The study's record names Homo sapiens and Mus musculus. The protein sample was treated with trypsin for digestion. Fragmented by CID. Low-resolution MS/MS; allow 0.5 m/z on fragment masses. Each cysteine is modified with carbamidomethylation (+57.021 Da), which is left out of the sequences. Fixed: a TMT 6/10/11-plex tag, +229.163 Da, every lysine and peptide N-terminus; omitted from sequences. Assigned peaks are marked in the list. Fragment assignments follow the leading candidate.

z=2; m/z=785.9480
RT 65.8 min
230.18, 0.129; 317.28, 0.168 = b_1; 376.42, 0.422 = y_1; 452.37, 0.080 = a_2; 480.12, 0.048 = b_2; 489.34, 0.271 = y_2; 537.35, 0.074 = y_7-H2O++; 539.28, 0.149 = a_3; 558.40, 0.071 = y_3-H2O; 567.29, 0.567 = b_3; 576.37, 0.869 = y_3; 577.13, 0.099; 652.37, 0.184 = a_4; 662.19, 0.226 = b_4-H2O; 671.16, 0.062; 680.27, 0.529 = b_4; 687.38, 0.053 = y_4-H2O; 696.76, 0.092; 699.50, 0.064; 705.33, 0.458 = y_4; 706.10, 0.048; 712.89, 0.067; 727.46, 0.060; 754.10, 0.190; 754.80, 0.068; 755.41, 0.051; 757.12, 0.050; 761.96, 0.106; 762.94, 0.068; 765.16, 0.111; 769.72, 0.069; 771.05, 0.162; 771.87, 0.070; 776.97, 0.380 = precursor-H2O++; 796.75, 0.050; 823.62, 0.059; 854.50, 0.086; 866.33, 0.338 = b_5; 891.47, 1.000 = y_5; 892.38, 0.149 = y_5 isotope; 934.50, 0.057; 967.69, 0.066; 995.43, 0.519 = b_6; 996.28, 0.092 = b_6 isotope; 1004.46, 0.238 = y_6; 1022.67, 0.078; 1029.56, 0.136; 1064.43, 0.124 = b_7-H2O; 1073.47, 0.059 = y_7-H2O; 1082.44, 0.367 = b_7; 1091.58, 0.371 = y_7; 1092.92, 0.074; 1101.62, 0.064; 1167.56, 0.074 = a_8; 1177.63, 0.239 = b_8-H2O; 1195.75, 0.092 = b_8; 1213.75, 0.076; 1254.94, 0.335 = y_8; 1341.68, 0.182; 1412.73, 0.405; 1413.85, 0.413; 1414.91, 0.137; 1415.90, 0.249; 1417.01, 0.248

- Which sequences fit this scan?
  SYSIWESIK, probability 0.99

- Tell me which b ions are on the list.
  b1, b2, b3, b4, b5, b6, b7 and b8.